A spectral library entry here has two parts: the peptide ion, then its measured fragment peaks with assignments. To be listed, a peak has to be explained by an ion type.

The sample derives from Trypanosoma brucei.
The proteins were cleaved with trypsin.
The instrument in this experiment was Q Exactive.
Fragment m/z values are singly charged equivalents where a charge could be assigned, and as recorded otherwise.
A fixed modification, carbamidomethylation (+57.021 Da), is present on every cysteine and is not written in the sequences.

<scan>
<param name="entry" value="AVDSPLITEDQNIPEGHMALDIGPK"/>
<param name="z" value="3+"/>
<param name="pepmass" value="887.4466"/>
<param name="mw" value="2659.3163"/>
<Mz>143.118 147.113 171.113 183.150 203.067 211.145 286.140 301.187 373.173 413.204 414.272 713.422 1152.533 1264.637 1377.722 1734.849 1863.892 1964.938 2078.024 2288.161</Mz>
<int>0.27 0.05 0.17 0.10 0.06 0.12 0.10 0.08 0.06 0.05 0.18 0.05 0.14 1.00 0.07 0.06 0.06 0.28 0.22 0.25</int>
<ann>"a2" "y1" "b2" "int(PL-CO)" "int(DS)" "int(PL)" "b3" "y3" "b4" "int(DSPL)" "y4" "y7" "b11-NH3" "y12" "y13" "y16" "y17" "y18" "y19" "y21"</ann>
</scan>
ID confidence: very strong